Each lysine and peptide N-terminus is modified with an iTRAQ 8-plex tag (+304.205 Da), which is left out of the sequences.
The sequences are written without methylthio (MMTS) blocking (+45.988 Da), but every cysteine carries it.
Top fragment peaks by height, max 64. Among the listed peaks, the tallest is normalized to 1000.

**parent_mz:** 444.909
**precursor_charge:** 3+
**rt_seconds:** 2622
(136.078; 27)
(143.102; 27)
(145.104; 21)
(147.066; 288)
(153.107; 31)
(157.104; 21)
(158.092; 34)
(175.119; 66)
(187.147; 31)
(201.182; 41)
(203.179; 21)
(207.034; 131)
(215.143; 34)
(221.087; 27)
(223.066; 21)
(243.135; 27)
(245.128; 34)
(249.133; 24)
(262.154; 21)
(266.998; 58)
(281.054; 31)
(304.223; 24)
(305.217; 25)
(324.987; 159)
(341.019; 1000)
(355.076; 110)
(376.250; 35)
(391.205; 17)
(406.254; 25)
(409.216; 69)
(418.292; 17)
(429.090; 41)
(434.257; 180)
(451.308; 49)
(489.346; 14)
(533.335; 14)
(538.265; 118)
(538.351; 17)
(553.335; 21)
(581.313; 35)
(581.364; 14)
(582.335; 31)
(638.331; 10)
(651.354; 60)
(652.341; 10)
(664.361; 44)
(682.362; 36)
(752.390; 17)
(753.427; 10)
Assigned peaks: 158.092 is y(1)-NH3, 175.119 is y(1), 245.128 is y(2)-NH3, 262.154 is y(2), 391.205 is y(3)-H2O, 406.254 is a(1), 409.216 is y(3), 434.257 is b(1), 538.265 is y(4), 553.335 is a(2), 581.313 is b(2), 651.354 is y(5), 664.361 is b(3)-H2O, 682.362 is b(3), 752.390 is y(6)
Potential peptides:
1. EFTLEFSR, 99%
Elemental formula: C54[13C]7H93N14[15N]O18 | Calculated monoisotopic mass: 1331.7028 Da | Explained intensity: 24% | Bond coverage: 7 of 7 | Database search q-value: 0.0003

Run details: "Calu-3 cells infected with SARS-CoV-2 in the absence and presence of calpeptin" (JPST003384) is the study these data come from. Organism: Homo sapiens. The sample: strain: Calu-3; material: cells. Cleaved with trypsin. Note that the instrument was TripleTOF 5600.